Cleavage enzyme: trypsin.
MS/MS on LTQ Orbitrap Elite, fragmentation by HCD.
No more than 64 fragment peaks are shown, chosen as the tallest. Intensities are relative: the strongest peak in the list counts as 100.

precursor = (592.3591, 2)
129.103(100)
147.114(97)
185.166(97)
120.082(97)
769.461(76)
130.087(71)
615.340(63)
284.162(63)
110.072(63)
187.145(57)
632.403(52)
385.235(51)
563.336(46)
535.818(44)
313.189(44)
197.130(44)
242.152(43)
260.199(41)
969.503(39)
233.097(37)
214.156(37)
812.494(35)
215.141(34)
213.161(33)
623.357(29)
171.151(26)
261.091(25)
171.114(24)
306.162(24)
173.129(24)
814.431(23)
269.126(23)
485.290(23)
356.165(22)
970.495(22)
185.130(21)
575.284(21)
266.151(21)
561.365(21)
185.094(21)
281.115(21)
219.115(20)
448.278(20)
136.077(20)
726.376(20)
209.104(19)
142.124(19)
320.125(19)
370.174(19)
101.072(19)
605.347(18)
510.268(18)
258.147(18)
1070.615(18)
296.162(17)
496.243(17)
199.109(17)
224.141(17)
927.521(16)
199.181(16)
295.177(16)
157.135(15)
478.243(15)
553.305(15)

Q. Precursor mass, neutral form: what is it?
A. A neutral mass of 1182.704 Da follows from (m/z − 1.00728) × 2.

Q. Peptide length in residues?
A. 11 residues.

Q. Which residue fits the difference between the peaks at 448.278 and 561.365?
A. The gap amounts to 113.087; the matching residue is leucine or isoleucine (L/I) at residue mass 113.084.

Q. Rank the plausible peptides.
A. {"ITSIHAITSLK": "99%"}

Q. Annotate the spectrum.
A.
y1	147.114
y2	260.199
y4	448.278
y5	561.365
y6	632.403
y7	769.461
y7++	385.235
y9++	485.290
y10++	535.818
b2	215.141
b6	623.357
y1-H2O	129.103
y1-NH3	130.087
b2-H2O	197.130
b3-H2O	284.162
b6-H2O	605.347
a2	187.145
imm(H)	110.072

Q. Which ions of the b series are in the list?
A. b2 and b6.

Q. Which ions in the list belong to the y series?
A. y1, y2, y4, y5, y6, y7, y9 and y10.

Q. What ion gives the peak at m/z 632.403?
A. m/z 632.403 is labelled y6, which refers to the last 6 residues (AITSLK), charge 1+.

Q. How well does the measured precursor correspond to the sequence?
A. The expected m/z is 592.3559, making the error +5.4 ppm.